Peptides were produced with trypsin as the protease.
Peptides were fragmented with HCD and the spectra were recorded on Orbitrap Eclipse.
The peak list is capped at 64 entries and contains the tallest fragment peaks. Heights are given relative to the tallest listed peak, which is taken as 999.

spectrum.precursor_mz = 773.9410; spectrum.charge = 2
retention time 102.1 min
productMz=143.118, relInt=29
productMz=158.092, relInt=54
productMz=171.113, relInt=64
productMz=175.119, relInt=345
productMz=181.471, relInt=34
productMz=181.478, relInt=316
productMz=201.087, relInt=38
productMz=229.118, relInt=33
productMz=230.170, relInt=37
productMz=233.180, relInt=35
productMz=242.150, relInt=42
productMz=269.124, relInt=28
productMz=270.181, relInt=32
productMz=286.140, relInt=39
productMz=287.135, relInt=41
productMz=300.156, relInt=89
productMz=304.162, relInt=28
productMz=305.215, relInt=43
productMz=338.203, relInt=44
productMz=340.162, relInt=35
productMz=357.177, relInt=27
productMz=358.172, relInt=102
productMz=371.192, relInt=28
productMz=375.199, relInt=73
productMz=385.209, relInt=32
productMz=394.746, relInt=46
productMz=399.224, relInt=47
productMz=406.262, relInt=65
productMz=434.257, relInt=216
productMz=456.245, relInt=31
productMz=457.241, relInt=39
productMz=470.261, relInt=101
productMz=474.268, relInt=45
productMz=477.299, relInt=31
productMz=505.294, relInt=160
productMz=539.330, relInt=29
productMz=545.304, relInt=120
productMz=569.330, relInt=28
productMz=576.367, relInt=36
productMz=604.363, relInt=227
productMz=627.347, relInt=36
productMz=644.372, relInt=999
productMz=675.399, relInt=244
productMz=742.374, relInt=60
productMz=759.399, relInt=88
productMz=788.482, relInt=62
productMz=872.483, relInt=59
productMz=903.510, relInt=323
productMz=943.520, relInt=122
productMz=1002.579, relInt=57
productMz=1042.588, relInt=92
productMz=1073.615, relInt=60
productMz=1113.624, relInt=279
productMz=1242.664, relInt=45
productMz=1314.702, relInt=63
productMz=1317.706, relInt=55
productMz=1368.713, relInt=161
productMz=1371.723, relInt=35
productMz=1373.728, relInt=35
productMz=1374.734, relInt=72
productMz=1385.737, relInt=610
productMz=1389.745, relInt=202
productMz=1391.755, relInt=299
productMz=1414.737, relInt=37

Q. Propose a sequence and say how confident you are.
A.
  [+304.2071]-EAVAIDVAVAER (confidence 99%)

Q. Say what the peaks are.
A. 143.118: internal AV-CO; 158.092: y(1)-NH3; 171.113: internal AV; 175.119: y(1); 201.087: internal AE; 229.118: internal ID; 242.150: internal AVA; 270.181: internal VAV; 286.140: internal DVA; 287.135: y(2)-NH3; 300.156: internal AID; 304.162: y(2); 305.215: cleaved tag; 358.172: y(3)-NH3; 371.192: internal AVAE; 375.199: y(3); 385.209: internal DVAV; 399.224: internal VAID; 406.262: a(1); 434.257: b(1); 457.241: y(4)-NH3; 474.268: y(4); 477.299: a(2); 505.294: b(2); 545.304: y(5); 576.367: a(3); 604.363: b(3); 627.347: y(6)-NH3; 644.372: y(6); 675.399: b(4); 742.374: y(7)-NH3; 759.399: y(7); 788.482: b(5); 872.483: y(8); 903.510: b(6); 943.520: y(9); 1002.579: b(7); 1042.588: y(10); 1073.615: b(8); 1113.624: y(11)

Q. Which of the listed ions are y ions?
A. y1, y2, y3, y4, y5, y6, y7, y8, y9, y10 and y11.

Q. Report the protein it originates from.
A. Hydroxyacylglutathione hydrolase-like protein (Haghl, Q9DB32, Mus musculus), residues 24 to 35.

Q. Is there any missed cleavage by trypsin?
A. None were missed.